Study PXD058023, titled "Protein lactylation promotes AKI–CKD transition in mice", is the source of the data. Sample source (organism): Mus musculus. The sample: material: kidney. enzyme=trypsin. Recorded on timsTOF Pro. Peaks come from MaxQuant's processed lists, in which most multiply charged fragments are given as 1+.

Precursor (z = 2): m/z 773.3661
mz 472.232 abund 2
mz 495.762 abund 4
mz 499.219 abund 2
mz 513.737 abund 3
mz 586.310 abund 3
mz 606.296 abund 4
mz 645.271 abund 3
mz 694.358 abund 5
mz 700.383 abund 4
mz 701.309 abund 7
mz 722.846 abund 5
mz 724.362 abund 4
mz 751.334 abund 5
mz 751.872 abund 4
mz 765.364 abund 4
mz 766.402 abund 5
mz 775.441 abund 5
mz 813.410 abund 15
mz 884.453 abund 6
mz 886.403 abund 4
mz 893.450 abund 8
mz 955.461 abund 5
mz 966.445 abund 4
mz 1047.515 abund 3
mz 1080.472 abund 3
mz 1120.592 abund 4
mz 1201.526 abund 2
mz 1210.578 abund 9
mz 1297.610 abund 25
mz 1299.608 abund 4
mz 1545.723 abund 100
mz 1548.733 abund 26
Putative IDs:
- TFSYYADK[hydroxyisobutyryl]HEAK (medium, 75%)
- TFSYYADKHEAK[hydroxyisobutyryl] (very low, 10%)
The peaks do not settle the modification site.
Protein: Pleckstrin homology-like domain family B member 2 (Phldb2, Q8K1N2)
Residues: 1169-1180
Taxon: Mus musculus
Precursor neutral mass: 1544.718 Da
Assignments under the best match:
mz 472.232 abund 2 ?
mz 495.762 abund 4 ?
mz 499.219 abund 2 b4
mz 513.737 abund 3 ?
mz 586.310 abund 3 ?
mz 606.296 abund 4 ?
mz 645.271 abund 3 ?
mz 694.358 abund 5 ?
mz 700.383 abund 4 ?
mz 701.309 abund 7 ?
mz 722.846 abund 5 y11 2+
mz 724.362 abund 4 ?
mz 751.334 abund 5 ?
mz 751.872 abund 4 ?
mz 765.364 abund 4 ?
mz 766.402 abund 5 ?
mz 775.441 abund 5 ?
mz 813.410 abund 15 y6
mz 884.453 abund 6 y7
mz 886.403 abund 4 ?
mz 893.450 abund 8 ?
mz 955.461 abund 5 ?
mz 966.445 abund 4 ?
mz 1047.515 abund 3 y8
mz 1080.472 abund 3 ?
mz 1120.592 abund 4 ?
mz 1201.526 abund 2 ?
mz 1210.578 abund 9 y9
mz 1297.610 abund 25 y10
mz 1299.608 abund 4 ?
mz 1545.723 abund 100 precursor
mz 1548.733 abund 26 ?